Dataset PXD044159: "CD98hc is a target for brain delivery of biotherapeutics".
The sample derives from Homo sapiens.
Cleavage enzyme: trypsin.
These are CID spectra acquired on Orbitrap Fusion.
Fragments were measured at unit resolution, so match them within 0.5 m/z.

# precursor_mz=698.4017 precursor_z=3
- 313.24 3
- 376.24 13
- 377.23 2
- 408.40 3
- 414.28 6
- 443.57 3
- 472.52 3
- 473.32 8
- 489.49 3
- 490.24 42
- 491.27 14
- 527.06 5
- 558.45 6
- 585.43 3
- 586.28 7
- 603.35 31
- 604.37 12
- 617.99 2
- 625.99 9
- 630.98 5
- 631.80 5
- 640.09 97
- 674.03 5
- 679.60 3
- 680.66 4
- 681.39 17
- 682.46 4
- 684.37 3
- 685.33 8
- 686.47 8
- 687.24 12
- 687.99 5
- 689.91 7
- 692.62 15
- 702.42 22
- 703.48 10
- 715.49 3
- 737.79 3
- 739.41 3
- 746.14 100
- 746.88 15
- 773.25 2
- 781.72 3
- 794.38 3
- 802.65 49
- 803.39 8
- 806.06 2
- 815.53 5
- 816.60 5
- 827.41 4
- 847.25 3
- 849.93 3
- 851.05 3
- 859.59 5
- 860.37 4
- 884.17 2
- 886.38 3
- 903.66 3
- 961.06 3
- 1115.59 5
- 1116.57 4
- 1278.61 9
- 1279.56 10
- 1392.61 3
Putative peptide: [TMT6plex]-ILDSVEDNYIVLNK[TMT6plex], probability 99%
Chemical formula: C89[13C]8H159N19[15N]2O29
Calculated mass: 2092.1822 Da
Matched intensity: 68%
Backbone bonds with an ion: 7 of 13
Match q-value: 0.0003
Protein match: Insulin receptor (INSR, P06213)
Position in protein: 163-176
Taxon: Homo sapiens
Measured neutral mass: 2092.183 Da
Order taken from the database: I1-E6, D7-N8
Annotated peaks:
ion	m/z
b11^2	746.14
b9^2	640.09
b12^2	802.65
y2	490.24
y3	603.35
y4	702.42
p-18^3	692.62
y2 13C	491.27
y1	376.24
b10-18^2	687.24
y4 13C	703.48
b9	1278.61
b8^2	558.45
y5	815.53
b13^2	859.59
b8	1115.59
b8 13C	1116.57
b6	886.38
b5-18	739.41
y4-18	684.37
y3-18	585.43
y1 13C	377.23